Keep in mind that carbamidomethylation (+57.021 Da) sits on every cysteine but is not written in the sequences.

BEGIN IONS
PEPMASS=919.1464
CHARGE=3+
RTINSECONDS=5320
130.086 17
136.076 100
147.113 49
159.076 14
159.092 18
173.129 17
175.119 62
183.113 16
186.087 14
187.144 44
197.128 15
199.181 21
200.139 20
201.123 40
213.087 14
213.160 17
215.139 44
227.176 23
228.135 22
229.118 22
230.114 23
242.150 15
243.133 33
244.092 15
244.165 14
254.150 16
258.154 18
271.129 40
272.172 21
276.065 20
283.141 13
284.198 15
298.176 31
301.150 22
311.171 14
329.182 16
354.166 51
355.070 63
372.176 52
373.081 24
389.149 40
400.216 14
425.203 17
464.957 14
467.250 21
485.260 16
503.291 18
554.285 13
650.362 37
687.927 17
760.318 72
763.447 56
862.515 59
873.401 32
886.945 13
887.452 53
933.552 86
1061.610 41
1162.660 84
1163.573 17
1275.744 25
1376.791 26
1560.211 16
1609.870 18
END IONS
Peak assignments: y1 175.119, y4 503.291, y5 650.362, y6 763.447, y7 862.515, y8 933.552, y9 1061.610, y10 1162.660, y11 1275.744, y12 1376.791, b2 271.129, b3 372.176, b4 485.260, b6 760.318, b7 873.401, y2-H2O 258.154, b3-H2O 354.166, b4-H2O 467.250, a2 243.133, int TL-CO 187.144, int TL-H2O 197.128, int LN-CO 200.139, int DL-CO 201.123, int VI 213.160, int TL 215.139, int LN 228.135, int DL 229.118, int TQ 230.114, int CD 276.065, int TQA-H2O 283.141, int AVI 284.198, int TQA 301.150, int LNT-H2O 311.171, int LNT 329.182, int LCD 389.149, int TQAV 400.216, Imm-Y 136.076
Plausible peptides:
  (+42.01)-LDTLCDLYETLTITQAVIFLNTR [50%]
  (+42.01)-LDTLCDLYETLTITQAVIFINTR [50%]
Leucine and isoleucine cannot be told apart here.

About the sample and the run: Biological source: Homo sapiens. Experimental condition: clinical group: histologically normal; time: fetal; material: heart; extract: SDS-PAGE gel protein fractionation; method: gel fractionation, LTQ Orbitrap Velos; fraction: 16. The digesting enzyme was trypsin. Which fragmentation method? HCD.